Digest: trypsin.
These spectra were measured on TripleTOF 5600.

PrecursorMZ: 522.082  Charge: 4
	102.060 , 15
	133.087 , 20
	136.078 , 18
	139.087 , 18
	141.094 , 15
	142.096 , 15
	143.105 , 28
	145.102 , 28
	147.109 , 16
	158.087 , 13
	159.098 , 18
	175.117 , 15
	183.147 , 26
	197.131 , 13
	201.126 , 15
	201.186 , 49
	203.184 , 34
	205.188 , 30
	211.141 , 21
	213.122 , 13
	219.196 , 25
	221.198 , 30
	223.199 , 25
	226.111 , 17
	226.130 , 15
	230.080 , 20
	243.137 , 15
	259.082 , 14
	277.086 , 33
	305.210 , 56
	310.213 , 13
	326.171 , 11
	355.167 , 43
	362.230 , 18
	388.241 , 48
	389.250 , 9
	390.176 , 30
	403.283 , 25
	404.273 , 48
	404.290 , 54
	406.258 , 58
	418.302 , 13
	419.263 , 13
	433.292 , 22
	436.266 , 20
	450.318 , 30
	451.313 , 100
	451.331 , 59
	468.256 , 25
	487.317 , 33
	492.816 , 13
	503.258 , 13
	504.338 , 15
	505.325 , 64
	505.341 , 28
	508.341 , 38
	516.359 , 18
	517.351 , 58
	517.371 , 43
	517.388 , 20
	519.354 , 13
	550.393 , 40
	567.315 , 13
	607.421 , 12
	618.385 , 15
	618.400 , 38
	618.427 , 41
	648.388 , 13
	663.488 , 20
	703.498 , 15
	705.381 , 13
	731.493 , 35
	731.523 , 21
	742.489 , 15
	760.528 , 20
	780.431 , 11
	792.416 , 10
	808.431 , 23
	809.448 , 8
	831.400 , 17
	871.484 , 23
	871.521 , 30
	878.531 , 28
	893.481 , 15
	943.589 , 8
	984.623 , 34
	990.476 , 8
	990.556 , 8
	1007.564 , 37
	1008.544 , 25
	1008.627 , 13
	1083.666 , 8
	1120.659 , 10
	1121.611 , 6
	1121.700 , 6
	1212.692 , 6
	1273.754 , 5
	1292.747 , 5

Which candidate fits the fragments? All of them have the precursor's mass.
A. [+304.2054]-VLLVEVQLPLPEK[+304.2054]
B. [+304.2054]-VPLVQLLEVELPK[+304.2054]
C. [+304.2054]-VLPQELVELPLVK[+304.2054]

[+304.2054]-VLPQELVELPLVK[+304.2054], option C.

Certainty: 0.99
Peak identities:
b1: 404.27
y1: 451.31
y6-H2O^2: 492.82
b2: 517.37
y2: 550.39
b4: 742.49
y4: 760.53
b5: 871.52
b6: 984.62
b7: 1083.67
b8: 1212.69